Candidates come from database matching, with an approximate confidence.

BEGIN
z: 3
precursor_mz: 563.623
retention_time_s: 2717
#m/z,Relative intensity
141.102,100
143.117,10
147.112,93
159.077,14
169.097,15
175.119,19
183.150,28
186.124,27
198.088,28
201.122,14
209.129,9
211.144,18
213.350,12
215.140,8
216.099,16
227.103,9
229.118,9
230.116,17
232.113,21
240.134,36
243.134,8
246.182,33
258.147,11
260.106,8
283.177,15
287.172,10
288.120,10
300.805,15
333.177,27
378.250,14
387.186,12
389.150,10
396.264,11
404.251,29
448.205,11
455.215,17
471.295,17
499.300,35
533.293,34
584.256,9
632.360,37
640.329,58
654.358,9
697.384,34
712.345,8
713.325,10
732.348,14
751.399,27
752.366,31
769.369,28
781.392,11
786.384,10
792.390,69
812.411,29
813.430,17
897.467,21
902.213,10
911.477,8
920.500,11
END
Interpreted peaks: 147.11 [y1], 246.18 [y2], 258.15 [y5-18^2], 283.18 [b2], 288.12 [int(ESA)], 378.25 [b3-18], 387.19 [int(VESA)], 389.15 [int(C(cam)VE)], 396.26 [b3], 404.25 [y4], 455.22 [int(PLED)], 533.29 [y5], 584.26 [int(PLEDE)], 632.36 [y6], 640.33 [b5], 752.37 [y13^2], 769.37 [b6], 792.39 [y7], 897.47 [b7], 920.50 [y8]
Possible identities:
* K(cam)PLEDEKC(cam)VESAVK, probability 45%
* (cam)-KPLEDEKC(cam)VESAVK, probability 45%
Species: Rattus norvegicus
Observed mass: 1687.847 Da

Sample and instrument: Sampled organism(s): Rattus norvegicus. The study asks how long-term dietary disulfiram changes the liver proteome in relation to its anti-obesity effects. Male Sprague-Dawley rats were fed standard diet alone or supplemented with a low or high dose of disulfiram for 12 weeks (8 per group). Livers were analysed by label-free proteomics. Sample conditions: strain: Sprague-Dawley; material: liver; treatment: none (standard diet alone); dose: 0 mg/kg body weight; medium: standard diet; time: 12 weeks. The protease used was trypsin. Mass spectrometer Q Exactive, fragmentation HCD.